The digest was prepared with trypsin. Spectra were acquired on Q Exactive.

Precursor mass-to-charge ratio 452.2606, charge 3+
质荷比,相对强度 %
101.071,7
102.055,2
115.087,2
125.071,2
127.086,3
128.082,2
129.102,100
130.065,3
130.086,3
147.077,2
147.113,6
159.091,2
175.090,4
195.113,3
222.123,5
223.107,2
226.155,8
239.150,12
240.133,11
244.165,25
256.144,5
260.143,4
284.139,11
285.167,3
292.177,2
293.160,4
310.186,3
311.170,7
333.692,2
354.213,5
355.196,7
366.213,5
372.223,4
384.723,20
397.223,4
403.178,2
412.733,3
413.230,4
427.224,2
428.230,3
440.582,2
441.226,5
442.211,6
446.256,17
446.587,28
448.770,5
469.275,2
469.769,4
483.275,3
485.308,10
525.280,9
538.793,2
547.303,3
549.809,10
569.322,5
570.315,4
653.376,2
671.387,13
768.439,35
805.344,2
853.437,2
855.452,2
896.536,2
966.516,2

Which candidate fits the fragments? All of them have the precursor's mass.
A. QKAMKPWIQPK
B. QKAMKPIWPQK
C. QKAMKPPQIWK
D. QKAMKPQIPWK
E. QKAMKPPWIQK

Option A. Matched b and y ions by option: 10 for A, 8 for B, 7 for C, 7 for D and 7 for E.

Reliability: 99%
Ion assignments:
ion	m/z
a1	101.071
y1-18	129.102
y1-17	130.086
y1	147.113
W immonium	159.091
y2-18	226.155
b2-18	239.150
b2-17	240.133
y2	244.165
int PW-28	256.144
int MK	260.143
int PW	284.139
b5-18^2	285.167
b3-18	310.186
b3-17	311.170
b6-18^2	333.692
y3-18	354.213
y3-17	355.196
y3	372.223
y6^2	384.723
int PWI	397.223
b7-17^2	427.224
int WIQ	428.230
b4-18	441.226
b4-17	442.211
parent-18^3	446.256
parent-17^3	446.587
y7^2	448.770
b8-18^2	483.275
y4	485.308
int PWIQ	525.280
b9-18^2	547.303
y9^2	549.809
b5-18	569.322
y5	671.387
y6	768.439
b7-17	853.437
y7	896.536
b8-17	966.516